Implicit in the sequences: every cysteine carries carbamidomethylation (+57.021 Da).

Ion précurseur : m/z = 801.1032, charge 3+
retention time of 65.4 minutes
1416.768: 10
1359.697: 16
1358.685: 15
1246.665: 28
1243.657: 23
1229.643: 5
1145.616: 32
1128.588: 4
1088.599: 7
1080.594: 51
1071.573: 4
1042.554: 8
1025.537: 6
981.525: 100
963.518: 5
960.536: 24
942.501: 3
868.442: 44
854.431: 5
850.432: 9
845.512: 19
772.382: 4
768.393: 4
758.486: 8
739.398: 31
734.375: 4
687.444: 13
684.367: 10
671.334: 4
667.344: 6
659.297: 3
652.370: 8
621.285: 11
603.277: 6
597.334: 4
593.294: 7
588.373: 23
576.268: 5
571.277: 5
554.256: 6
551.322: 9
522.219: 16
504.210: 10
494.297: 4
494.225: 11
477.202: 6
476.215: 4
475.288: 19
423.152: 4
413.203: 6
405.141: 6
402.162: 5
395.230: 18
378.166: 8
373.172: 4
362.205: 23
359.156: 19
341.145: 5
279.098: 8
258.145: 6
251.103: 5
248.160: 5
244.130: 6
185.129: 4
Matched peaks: 362.205 [y3 +SQK]; 475.288 [y4 +I]; 588.373 [y5 +I]; 687.444 [y6 +V]; 845.512 [y8 +SA]; 960.536 [y9 +D]; 1088.599 [y10 +Q]; 1145.616 [y11 +G]; 1246.665 [y12 +T]; 1416.768 [y14 +GI]; 185.129 [b2 +AI]; 684.367 [b7]; 1042.554 [b11]; 258.145 [y2-NH3]; 1071.573 [y10-NH3]; 1128.588 [y11-NH3]; 1229.643 [y12-NH3]; 554.256 [b6-NH3]; 667.344 [b7-NH3]; 768.393 [b8-NH3]; 854.431 [b9-H2O]; 373.172 [internal-DSAV]; 402.162 [internal-TGQD]
Plausible peptides:
1) AINSANITSLGITGQDSAVIISQK (confidence 99%)
Calculated monoisotopic mass: 2400.2860 Da
Precursor mass error: +0.7 ppm
Explained intensity: 34%
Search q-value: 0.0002
Source protein: Proteasome subunit alpha type (SCL1, A0A1D8PJ20)
Likely co-fragmented peptide: SGVDYVIESTGVFTK/2 at m/z 801.41, with 244.130 [b3]; 248.160 [y2]; 359.156 [b4]; 395.230 [y3]; 494.297 [y4]; 522.219 [b5]; 551.322 [y5]; 621.285 [b6]; 652.370 [y6]; 734.375 [b7]; 739.398 [y7]; 868.442 [y8]; 981.525 [y9]; 1080.594 [y10]; 1243.657 [y11]; 1358.685 [y12]

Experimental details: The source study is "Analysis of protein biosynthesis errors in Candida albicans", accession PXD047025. The sample originates from Candida albicans. Sample conditions: strain: T0; genotype: wild type; material: cells; medium: YPD; time: exponential phase (OD 1.0-1.5). Digest: trypsin. Instrument: Q Exactive.